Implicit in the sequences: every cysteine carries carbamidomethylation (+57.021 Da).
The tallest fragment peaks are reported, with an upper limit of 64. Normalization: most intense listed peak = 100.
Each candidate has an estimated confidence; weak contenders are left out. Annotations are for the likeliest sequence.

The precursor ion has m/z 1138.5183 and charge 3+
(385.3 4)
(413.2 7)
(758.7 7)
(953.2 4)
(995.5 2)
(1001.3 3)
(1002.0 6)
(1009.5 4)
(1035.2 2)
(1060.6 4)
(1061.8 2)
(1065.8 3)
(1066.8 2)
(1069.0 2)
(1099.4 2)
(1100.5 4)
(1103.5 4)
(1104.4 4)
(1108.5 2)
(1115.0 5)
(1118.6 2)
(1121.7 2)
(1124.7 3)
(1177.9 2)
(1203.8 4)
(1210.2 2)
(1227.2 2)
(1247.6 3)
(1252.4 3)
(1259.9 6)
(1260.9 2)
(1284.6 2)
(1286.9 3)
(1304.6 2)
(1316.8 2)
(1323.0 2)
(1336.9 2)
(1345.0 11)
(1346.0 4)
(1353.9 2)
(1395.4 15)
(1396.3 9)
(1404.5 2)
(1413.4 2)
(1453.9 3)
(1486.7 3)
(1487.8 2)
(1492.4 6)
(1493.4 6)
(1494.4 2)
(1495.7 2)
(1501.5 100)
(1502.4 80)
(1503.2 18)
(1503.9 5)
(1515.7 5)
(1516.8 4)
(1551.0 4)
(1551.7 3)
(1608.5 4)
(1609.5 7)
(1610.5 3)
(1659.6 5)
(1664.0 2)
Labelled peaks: 1060.6 (y9) | 1515.7 (y13) | 1065.8 (y18²⁺) | 1345.0 (y23²⁺) | 1395.4 (y24²⁺ +T) | 1501.5 (y26²⁺ +PD) | 1551.0 (y27²⁺ +V) | 1608.5 (y28²⁺ +D) | 413.2 (b4) | 1009.5 (b10) | 1284.6 (b12 +CD) | 1177.9 (b21²⁺) | 1061.8 (y9 iso1) | 1516.8 (y13 iso1)
Top candidate: PTDVPDTGLLCDLLWSDPDKDVQGWGENDR (prob. 90%)
Molecular formula: C147H221N39O53S
Theoretical neutral mass: 3412.5518 Da
Precursor error: -5.5 ppm
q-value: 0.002
From protein: Serine/threonine-protein phosphatase PP1-beta catalytic subunit (Ppp1cb, P62141)
Taxon: Mus musculus
Residues whose order the peaks leave open: P1-T2, P5-D6, G8-L10, C11-D12, L13-D17, P18-D21, V22-R30

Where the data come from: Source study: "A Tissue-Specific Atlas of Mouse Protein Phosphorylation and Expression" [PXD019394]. Organism of origin: Mus musculus. Experimental condition: run type: fraction series; material: brain; extract: whole proteome, in-gel tryptic digest; fraction: 9. The protein sample was treated with trypsin for digestion. Fragmentation: CID; instrument: LTQ Orbitrap. Fragment masses are of low resolution, good to about 0.5 m/z.